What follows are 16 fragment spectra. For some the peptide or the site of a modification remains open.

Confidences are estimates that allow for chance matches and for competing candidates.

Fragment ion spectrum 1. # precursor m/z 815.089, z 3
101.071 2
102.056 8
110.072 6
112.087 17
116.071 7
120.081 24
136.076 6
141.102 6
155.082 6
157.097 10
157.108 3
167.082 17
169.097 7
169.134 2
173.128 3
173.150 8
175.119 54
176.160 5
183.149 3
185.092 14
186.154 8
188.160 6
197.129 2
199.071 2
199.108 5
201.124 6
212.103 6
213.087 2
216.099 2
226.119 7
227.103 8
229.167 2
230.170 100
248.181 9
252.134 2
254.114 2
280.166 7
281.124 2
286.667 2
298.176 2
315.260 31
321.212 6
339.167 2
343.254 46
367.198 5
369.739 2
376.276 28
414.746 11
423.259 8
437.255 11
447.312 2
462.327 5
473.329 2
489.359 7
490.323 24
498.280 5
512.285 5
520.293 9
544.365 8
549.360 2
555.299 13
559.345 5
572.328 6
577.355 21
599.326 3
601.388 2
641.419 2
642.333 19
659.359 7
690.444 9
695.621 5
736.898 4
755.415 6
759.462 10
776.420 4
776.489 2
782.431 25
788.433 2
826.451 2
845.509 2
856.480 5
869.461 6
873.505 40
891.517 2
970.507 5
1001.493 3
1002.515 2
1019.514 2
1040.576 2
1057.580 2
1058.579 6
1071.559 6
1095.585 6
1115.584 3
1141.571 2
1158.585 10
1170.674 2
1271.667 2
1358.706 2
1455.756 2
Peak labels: 112.087 immonium R-NH3, 120.081 immonium F, 155.082 internal GP, 157.097 internal PS-CO, 157.108 y1-H2O, 167.082 internal PS-H2O, 173.128 internal SL-CO, 175.119 y1, 185.092 internal PS, 201.124 internal SL, 212.103 internal NP, 216.099 internal TN, 230.170 intact tag, 280.166 internal PSL-H2O, 286.667 y5++, 298.176 internal PSL, 315.260 a1, 343.254 b1, 462.327 a2, 490.323 b2, 498.280 y4-NH3, 549.360 a3, 555.299 y5-NH3, 559.345 b3-H2O, 572.328 y5, 577.355 b3, 642.333 y6-NH3, 659.359 y6, 690.444 b4, 736.898 y14++, 755.415 y7-NH3, 759.462 b5-H3PO4, 782.431 p-H3PO4+++, 869.461 y8-NH3, 873.505 b6-H3PO4, 970.507 y9-NH3, 1057.580 b8-H3PO4, 1071.559 y10-NH3, 1158.585 y11-NH3, 1170.674 b9-H3PO4, 1271.667 y12-NH3, 1455.756 y14-NH3
Matches:
* (tmt)-LFSLS(ph)NPSLSTTNLSGPSRR - good, 95%
Explained intensity: 67% | Bonds covered: 8 of 19 | Protein's organism: Homo sapiens | Neutral mass: 2442.245 Da

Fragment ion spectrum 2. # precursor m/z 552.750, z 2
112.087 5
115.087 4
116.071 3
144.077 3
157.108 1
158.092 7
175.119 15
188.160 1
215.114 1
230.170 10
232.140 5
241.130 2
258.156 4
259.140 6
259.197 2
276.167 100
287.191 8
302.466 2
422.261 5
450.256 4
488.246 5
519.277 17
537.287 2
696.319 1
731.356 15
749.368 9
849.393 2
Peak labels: 112.087 immonium R-NH3, 157.108 y1-H2O, 158.092 y1-NH3, 175.119 y1, 230.170 intact tag, 258.156 y2-H2O, 259.140 y2-NH3, 259.197 a1, 276.167 y2, 287.191 b1, 422.261 a2, 450.256 b2, 488.246 y4, 519.277 b3-H3PO4, 731.356 b5-H3PO4
Matches:
* (tmt)-GYS(ph)PDTR - firm, 99%
Explained intensity: 85% | Bonds covered: 5 of 6 | Protein's organism: Homo sapiens | Neutral mass: 1103.485 Da

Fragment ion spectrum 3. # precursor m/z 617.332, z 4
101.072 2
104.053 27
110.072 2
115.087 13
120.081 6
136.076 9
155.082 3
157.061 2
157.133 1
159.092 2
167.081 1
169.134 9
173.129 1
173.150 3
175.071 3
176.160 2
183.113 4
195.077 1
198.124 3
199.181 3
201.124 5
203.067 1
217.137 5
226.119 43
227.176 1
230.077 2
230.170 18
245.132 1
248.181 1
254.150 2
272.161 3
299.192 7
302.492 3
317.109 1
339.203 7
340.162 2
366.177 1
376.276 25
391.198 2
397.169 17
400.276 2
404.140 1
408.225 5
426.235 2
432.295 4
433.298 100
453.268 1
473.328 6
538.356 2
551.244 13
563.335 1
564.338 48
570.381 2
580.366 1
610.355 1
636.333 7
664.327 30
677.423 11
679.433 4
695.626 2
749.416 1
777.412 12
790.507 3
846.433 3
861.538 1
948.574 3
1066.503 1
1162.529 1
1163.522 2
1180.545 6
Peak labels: 101.072 immonium Q, 104.053 immonium M, 155.082 internal PG, 157.061 internal SS-H2O, 173.129 internal LS-CO, 175.071 internal SS, 183.113 internal LS-H2O, 198.124 internal PQ-CO, 199.181 internal LL-CO, 201.124 internal LS, 203.067 internal SD, 217.137 internal LM-CO, 226.119 internal PQ, 227.176 internal LL, 230.077 internal DN, 230.170 intact tag, 245.132 internal LM, 254.150 internal LSA-H2O, 272.161 internal LSA, 317.109 internal SDN, 339.203 internal PQL, 340.162 internal NPQ, 376.276 y1, 397.169 b1, 404.140 internal SSDN, 426.235 internal PQLS, 433.298 y2, 453.268 b3-H3PO4, 551.244 b3, 564.338 y3, 610.355 internal PQLSAL, 636.333 a4, 664.327 b4, 677.423 y4, 679.433 b5-H3PO4, 749.416 y12-H2O++, 777.412 b5, 790.507 y5, 846.433 b6-H2O, 861.538 y6, 948.574 y7, 1066.503 b8, 1162.529 b9-H2O, 1163.522 b9-NH3, 1180.545 b9
Matches:
* (tmt)-S(ph)PGLLSSDNPQLSALLMGK(tmt) - firm, 99%
Explained intensity: 83% | Bonds covered: 13 of 18 | Protein's organism: Homo sapiens | Neutral mass: 2465.299 Da

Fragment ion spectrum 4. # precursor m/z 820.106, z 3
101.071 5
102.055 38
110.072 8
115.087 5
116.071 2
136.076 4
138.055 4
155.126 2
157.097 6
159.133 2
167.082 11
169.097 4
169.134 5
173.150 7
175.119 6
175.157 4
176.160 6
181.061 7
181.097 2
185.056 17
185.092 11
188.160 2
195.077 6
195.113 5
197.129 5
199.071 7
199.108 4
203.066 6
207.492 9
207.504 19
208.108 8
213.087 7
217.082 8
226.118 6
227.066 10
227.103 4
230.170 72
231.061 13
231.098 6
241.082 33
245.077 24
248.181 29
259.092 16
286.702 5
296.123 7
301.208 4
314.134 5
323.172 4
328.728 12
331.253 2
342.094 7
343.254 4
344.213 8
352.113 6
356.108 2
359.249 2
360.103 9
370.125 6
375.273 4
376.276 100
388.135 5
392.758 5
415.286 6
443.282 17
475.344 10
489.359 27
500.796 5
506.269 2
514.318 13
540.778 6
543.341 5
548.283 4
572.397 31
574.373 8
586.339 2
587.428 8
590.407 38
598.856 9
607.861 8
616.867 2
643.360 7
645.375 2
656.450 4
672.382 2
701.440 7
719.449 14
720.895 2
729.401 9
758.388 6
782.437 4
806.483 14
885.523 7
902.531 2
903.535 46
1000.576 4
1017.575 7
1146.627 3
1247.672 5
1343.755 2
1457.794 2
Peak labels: 101.071 immonium Q, 102.055 immonium E, 230.170 intact tag, 286.702 y3-H2O++, 296.123 internal PSE-H2O, 314.134 internal PSE, 328.728 b2-H3PO4++, 359.249 y1-NH3, 376.276 y1, 392.758 b3-H3PO4++, 489.359 y2, 500.796 b5-H3PO4++, 506.269 b4++, 540.778 b5-H2O++, 572.397 y3-H2O, 587.428 b1, 590.407 y3, 607.861 b7-H3PO4++, 656.450 b2-H3PO4, 672.382 b8-H3PO4++, 701.440 y4-H2O, 719.449 y4, 729.401 b9-H3PO4++, 806.483 y5, 885.523 y6-H2O, 903.535 y6, 1000.576 b5-H3PO4, 1017.575 y7, 1146.627 y8, 1247.672 y9, 1343.755 b8-H3PO4, 1457.794 b9-H3PO4
Matches:
* (tmt)-K(tmt)S(ph)QESLTENPSETLK(tmt) - firm, 99%
Explained intensity: 50% | Bonds covered: 11 of 14 | Protein's organism: Homo sapiens | Neutral mass: 2457.296 Da

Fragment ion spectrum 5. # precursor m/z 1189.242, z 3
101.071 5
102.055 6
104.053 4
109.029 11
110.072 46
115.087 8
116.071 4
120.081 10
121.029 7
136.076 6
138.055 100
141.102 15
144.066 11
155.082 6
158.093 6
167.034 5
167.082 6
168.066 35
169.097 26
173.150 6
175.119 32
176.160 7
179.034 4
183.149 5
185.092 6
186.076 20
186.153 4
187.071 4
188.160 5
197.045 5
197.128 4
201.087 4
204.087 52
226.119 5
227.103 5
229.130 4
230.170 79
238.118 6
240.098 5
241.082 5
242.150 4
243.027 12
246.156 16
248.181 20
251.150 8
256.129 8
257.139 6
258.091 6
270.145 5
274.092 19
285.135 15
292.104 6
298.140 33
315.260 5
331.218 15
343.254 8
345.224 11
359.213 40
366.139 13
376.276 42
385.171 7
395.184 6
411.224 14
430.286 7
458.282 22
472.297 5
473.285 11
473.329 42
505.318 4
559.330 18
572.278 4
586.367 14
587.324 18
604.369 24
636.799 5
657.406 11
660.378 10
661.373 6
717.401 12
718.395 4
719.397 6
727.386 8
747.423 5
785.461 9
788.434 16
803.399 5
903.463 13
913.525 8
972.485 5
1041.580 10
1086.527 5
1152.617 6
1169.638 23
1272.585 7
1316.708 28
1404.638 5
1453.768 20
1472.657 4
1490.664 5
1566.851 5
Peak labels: nothing assigned
Matches: unidentified
Neutral mass: 3564.704 Da

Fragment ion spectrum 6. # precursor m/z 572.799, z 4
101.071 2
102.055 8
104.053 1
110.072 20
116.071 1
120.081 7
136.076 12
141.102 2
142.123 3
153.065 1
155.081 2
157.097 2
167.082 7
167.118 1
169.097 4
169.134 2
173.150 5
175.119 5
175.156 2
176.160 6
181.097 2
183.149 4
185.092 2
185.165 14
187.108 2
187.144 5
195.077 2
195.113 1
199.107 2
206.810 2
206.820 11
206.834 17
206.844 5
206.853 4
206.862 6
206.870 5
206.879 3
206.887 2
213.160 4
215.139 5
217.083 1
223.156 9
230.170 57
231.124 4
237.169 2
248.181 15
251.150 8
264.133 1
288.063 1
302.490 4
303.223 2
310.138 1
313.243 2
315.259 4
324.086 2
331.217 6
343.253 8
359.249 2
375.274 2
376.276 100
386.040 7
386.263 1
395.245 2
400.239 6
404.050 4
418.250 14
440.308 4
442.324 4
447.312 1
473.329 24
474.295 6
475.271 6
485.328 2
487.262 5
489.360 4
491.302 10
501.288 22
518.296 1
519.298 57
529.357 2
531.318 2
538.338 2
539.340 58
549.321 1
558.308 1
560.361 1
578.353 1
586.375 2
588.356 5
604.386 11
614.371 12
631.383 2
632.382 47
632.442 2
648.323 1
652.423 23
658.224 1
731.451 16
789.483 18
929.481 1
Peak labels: 101.071 immonium Q, 136.076 immonium Y, 230.170 intact tag, 315.259 a1, 331.217 y4++, 343.253 b1, 359.249 y1-NH3, 376.276 y1, 395.245 y5++, 491.302 y2, 586.375 y3-H2O, 604.386 y3, 789.483 y5
Matches:
* (tmt)-LDY(ph)Y(ph)TK(tmt)PQGLDK(tmt) - speculative, 30%
* (tmt)-LDY(ph)YT(ph)K(tmt)PQGLDK(tmt) - speculative, 20%
* (tmt)-LDYY(ph)T(ph)K(tmt)PQGLDK(tmt) - speculative, 15%
* (tmt)-IPNGDIC(cam)C(cam)IPNSNLDK(tmt) - speculative, 10%
* none of these - speculative, 25%
Neutral mass: 2287.167 Da

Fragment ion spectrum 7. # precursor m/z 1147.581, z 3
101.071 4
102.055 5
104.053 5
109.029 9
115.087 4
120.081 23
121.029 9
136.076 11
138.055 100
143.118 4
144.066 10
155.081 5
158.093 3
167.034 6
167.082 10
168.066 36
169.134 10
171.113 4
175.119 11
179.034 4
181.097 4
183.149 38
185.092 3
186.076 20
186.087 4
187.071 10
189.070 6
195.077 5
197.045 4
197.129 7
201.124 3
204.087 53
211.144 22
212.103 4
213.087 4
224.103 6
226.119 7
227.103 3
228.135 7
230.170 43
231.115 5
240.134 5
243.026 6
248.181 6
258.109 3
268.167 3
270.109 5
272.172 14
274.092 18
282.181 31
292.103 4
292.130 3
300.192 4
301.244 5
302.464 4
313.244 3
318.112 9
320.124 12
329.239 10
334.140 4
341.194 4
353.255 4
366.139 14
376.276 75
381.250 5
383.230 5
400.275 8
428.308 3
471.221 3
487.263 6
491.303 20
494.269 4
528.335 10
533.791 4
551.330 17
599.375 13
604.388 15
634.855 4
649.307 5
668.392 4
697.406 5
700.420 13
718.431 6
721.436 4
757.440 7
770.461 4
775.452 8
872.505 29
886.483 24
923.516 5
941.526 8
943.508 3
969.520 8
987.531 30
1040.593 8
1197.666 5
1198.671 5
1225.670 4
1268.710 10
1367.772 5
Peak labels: 101.071 immonium Q, 102.055 immonium E, 104.053 immonium M, 120.081 immonium F, 230.170 intact tag, 282.181 internal PIA, 301.244 a1, 318.112 internal MGE, 320.124 internal FGD, 329.239 b1, 334.140 internal GEF, 376.276 y1, 381.250 internal PIAV, 383.230 internal TPIA, 400.275 b2, 491.303 y2, 528.335 b3, 599.375 b4, 604.388 y3, 700.420 b5, 718.431 y4, 757.440 b6, 775.452 y5, 872.505 y6, 886.483 b7, 941.526 y7-H3PO4, 969.520 b8-H2O, 987.531 b8, 1040.593 y8-H3PO4, 1197.666 b10, 1198.671 b10 13C, 1225.670 y10-H3PO4, 1268.710 b11, 1367.772 b12
Matches:
* (tmt)-VAQATGETPIAVMGEFGDLNAVS(ph)PGNLDK(tmt) via the M+1 peak - firm, 99%
Explained intensity: 43% | Bonds covered: 17 of 28 | Protein's organism: Homo sapiens | Neutral mass: 3439.721 Da (M+1 peak)

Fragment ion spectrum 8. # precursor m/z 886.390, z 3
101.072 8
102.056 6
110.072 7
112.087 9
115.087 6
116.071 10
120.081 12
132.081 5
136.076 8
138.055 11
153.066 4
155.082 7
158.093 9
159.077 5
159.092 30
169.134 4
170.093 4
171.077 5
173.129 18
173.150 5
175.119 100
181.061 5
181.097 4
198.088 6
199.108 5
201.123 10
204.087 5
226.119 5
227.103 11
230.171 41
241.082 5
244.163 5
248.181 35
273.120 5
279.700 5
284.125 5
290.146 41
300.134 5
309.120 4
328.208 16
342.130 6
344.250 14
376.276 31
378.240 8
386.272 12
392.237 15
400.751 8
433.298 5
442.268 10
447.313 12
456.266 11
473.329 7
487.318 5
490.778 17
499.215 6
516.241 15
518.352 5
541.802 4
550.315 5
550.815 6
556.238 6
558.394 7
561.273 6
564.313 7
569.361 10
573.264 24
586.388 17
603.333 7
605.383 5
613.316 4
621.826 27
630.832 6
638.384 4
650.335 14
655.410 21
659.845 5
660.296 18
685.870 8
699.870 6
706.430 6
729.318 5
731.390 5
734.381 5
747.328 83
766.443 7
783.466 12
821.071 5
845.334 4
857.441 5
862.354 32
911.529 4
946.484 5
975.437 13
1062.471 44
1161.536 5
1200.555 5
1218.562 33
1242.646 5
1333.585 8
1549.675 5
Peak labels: nothing assigned
Matches: unassigned
Neutral mass: 2656.148 Da

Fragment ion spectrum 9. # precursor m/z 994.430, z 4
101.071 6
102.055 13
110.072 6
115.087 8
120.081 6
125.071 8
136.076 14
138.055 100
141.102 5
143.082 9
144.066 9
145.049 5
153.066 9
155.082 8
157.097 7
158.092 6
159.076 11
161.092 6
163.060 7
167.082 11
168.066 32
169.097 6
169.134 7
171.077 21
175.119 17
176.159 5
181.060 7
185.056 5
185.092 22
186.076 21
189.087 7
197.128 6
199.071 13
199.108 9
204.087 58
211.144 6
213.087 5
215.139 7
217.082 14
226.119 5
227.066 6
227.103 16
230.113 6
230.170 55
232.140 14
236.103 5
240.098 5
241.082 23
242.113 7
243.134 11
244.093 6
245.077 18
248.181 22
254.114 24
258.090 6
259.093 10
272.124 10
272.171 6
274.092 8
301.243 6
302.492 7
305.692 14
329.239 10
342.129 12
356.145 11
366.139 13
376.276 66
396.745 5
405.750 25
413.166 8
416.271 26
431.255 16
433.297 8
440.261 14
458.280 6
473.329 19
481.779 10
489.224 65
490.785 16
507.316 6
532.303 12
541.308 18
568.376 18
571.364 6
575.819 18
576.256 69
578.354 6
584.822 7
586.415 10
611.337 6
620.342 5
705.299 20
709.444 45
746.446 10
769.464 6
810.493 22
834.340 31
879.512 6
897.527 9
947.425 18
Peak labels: nothing assigned
Matches: not identified
Neutral mass: 3973.691 Da

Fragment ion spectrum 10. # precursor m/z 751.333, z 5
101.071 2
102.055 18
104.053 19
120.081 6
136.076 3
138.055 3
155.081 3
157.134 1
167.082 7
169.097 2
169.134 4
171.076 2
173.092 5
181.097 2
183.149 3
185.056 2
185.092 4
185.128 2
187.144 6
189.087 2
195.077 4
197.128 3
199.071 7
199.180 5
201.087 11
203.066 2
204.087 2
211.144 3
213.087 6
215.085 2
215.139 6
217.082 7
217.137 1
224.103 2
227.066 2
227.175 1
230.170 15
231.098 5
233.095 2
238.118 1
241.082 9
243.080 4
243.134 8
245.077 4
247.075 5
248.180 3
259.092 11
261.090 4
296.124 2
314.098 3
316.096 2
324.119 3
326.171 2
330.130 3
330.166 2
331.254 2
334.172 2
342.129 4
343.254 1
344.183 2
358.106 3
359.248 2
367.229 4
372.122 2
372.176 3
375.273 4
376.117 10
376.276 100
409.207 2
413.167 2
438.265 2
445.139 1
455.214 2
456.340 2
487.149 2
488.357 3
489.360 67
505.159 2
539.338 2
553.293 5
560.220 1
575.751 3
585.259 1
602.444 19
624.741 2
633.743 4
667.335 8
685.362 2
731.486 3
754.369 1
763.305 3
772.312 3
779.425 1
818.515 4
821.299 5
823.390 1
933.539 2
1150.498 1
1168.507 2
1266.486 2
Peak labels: nothing assigned
Matches: none found
Neutral mass: 3751.629 Da

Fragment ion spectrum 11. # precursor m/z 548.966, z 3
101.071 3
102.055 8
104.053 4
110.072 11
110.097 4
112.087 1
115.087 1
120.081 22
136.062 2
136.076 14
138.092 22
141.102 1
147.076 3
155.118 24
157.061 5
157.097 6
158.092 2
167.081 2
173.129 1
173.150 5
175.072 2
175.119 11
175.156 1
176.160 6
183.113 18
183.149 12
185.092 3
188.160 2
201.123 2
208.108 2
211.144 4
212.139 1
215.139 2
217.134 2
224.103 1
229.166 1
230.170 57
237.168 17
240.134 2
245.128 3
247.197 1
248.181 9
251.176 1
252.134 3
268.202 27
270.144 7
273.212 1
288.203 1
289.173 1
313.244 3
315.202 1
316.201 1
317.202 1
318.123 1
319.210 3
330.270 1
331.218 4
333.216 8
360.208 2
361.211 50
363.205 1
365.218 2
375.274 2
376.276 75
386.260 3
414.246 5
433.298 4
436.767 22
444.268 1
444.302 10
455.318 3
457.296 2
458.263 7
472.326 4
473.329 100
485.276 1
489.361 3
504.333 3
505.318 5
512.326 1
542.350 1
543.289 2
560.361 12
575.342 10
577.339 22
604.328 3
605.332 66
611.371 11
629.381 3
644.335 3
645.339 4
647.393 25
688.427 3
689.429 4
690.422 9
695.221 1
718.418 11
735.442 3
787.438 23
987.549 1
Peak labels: 104.053 immonium M, 120.081 immonium F, 147.076 internal SS-CO, 157.061 internal SS-H2O, 157.097 internal SP-CO, 167.081 internal SP-H2O, 173.129 internal IS-CO, 175.072 internal SS, 183.113 internal IS-H2O, 185.092 internal SP, 201.123 internal IS, 217.134 internal PF-CO, 230.170 intact tag, 237.168 y2++, 245.128 internal PF, 333.216 a1, 361.211 b1, 376.276 y1, 455.318 y2-H2O, 458.263 b2, 473.329 y2, 542.350 y3-H2O, 543.289 p-NH3+++, 560.361 y3, 577.339 a3, 605.332 b3, 629.381 y4-H2O, 647.393 y4, 690.422 a4, 718.418 b4, 787.438 b5-H3PO4, 987.549 b7-H3PO4
Matches:
* (tmt)-MPFLS(ph)ISSPK(tmt) - firm, 98%
Explained intensity: 63% | Bonds covered: 8 of 9 | Protein's organism: Homo sapiens | Neutral mass: 1643.876 Da

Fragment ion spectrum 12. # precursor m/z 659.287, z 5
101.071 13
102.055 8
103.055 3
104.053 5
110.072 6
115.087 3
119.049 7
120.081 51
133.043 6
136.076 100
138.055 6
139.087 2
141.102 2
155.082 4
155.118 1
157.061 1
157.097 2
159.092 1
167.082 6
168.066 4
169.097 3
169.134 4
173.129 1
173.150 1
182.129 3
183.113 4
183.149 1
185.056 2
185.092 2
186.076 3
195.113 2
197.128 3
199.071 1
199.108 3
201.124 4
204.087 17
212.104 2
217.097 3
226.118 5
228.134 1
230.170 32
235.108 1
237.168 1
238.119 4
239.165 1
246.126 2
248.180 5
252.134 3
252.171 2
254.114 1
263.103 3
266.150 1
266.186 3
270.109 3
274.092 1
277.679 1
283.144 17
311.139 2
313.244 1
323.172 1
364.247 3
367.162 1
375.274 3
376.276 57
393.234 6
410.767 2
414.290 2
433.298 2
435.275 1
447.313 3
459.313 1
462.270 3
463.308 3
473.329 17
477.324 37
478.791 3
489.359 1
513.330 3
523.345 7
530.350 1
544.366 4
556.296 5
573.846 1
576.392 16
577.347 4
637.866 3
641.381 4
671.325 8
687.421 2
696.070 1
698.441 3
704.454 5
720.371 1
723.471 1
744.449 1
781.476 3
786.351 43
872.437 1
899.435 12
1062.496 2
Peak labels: nothing assigned
Matches: unknown
Neutral mass: 3291.399 Da

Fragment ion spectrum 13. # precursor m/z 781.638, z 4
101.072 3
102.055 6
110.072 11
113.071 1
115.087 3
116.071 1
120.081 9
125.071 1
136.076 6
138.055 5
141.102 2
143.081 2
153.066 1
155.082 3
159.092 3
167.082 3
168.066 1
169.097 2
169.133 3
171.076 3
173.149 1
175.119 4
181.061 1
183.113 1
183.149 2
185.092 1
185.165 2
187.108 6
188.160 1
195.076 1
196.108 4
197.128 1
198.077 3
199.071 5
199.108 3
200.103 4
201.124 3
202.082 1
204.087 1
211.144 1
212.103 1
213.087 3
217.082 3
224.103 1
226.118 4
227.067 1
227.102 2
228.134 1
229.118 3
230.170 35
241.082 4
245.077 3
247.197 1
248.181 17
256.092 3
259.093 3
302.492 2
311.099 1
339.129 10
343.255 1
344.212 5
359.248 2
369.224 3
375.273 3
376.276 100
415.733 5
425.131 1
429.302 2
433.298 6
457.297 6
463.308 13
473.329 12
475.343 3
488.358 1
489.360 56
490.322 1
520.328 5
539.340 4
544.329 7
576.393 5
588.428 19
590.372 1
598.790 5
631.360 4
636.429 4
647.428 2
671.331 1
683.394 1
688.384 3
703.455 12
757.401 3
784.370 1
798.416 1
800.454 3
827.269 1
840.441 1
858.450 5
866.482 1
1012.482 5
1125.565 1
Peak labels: nothing assigned
Matches: not identified
Neutral mass: 3122.523 Da

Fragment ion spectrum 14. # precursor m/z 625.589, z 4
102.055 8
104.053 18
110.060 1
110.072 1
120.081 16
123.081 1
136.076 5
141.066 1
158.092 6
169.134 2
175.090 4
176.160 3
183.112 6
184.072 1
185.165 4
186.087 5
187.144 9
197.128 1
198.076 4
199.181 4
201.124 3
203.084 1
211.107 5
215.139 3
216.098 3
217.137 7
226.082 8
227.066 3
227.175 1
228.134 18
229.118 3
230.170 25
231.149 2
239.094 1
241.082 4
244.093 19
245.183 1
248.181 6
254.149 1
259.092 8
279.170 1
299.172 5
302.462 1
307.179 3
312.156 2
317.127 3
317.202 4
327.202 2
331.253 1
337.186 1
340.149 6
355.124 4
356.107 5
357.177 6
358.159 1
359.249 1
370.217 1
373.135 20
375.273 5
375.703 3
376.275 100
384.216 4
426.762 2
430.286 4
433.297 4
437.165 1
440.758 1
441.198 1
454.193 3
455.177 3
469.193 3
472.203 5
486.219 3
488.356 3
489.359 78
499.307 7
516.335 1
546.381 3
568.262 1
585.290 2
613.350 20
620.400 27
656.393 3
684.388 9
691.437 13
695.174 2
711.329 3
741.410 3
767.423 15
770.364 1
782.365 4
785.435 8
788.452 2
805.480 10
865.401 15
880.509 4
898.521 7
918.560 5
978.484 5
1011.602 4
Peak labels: 102.055 immonium E, 104.053 immonium M, 158.092 internal NA-CO, 175.090 internal AM-CO, 186.087 internal NA, 187.144 internal TI-CO, 197.128 internal TI-H2O, 199.181 internal II-CO, 201.124 internal EV-CO, 203.084 internal AM, 211.107 internal EV-H2O, 215.139 internal TI, 216.098 internal NE-CO, 226.082 internal NE-H2O, 227.175 internal II, 228.134 internal IN, 229.118 internal EV, 230.170 intact tag, 241.082 internal EE-H2O, 244.093 internal NE, 245.183 y2++, 259.092 internal EE, 299.172 internal LNA, 317.127 internal NAM, 317.202 b1, 327.202 internal VLN, 340.149 internal EEV-H2O, 355.124 internal NEE-H2O, 357.177 internal INE, 358.159 internal EEV, 359.249 y1-NH3, 373.135 internal NEE, 376.275 y1, 430.286 b2, 472.203 internal NEEV, 486.219 internal INEE, 489.359 y2, 499.307 b3-H3PO4, 613.350 b4-H3PO4, 620.400 y3, 684.388 b5-H3PO4, 691.437 y4, 711.329 b4, 782.365 b5, 785.435 b6-H3PO4, 788.452 y5-NH3, 805.480 y5, 865.401 b6-H2O, 898.521 b7-H3PO4, 918.560 y6, 978.484 b7-H2O, 1011.602 b8-H3PO4
Matches:
* (tmt)-SLS(ph)NATIINEEVLNAMLK(tmt) via the M+1 peak - firm, 98%
Explained intensity: 78% | Bonds covered: 10 of 17 | Protein's organism: Homo sapiens | Neutral mass: 2498.327 Da (M+1 peak)

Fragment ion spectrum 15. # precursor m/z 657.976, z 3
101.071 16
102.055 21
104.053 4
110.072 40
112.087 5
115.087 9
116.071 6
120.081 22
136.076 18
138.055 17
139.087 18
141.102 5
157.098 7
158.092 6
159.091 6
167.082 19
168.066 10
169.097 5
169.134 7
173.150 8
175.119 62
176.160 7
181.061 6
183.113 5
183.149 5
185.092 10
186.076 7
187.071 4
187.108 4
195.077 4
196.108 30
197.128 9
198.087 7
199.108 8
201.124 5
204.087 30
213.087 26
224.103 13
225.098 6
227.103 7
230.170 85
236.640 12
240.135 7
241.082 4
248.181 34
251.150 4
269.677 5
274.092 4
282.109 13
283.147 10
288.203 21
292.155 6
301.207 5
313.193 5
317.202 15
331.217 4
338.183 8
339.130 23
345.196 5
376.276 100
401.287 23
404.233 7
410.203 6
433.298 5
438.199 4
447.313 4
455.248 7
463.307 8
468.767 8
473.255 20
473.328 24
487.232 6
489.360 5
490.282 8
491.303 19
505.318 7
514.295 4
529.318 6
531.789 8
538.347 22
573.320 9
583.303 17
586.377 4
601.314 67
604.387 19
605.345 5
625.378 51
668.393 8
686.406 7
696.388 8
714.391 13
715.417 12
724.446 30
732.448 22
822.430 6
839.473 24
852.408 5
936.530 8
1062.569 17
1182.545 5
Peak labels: 101.071 immonium Q, 110.072 immonium H, 112.087 immonium R-NH3, 158.092 y1-NH3, 175.119 y1, 230.170 intact tag, 269.677 y4++, 288.203 y2, 313.193 y5++, 317.202 b1, 338.183 internal SHL, 401.287 y3, 404.233 b2, 468.767 y8++, 473.255 b3-H3PO4, 531.789 y10-H3PO4++, 538.347 y4, 601.314 b4-H3PO4, 625.378 y5, 724.446 y6, 839.473 y7, 936.530 y8, 1062.569 y10-H3PO4
Matches:
* (tmt)-SSS(ph)QLGS(ph)PDVSHLIR - good, 95%
Explained intensity: 39% | Bonds covered: 10 of 14 | Protein's organism: Homo sapiens | Neutral mass: 1970.906 Da

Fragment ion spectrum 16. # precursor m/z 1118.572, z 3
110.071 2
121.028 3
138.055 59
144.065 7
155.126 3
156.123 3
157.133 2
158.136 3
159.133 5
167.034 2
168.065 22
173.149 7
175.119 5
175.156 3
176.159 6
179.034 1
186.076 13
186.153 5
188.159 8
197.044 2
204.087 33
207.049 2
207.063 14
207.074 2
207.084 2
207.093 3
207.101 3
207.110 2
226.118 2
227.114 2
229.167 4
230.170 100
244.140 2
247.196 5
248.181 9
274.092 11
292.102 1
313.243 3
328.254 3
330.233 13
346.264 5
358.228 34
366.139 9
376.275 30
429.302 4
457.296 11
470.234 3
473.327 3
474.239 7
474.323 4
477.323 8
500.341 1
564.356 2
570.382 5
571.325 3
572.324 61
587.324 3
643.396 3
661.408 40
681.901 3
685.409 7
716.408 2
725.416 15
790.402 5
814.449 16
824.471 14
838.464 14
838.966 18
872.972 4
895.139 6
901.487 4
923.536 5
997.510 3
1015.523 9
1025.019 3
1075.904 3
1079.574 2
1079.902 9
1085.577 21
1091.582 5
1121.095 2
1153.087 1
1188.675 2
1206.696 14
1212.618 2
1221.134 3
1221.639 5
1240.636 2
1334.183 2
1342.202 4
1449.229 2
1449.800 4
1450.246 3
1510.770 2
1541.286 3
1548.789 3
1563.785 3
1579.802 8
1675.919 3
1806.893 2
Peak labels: nothing assigned
Matches: no confident match
Neutral mass: 3352.694 Da

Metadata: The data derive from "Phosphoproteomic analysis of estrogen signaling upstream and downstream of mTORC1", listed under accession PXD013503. Taxonomy: Homo sapiens. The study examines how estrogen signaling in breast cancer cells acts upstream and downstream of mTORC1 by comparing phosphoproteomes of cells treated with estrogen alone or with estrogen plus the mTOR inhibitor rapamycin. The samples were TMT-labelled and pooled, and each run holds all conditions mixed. Cells digested with trypsin, TMT-labelled, phosphopeptide-enriched and fractionated; LC-MS/MS on a Q Exactive. Instrument of acquisition: Q Exactive.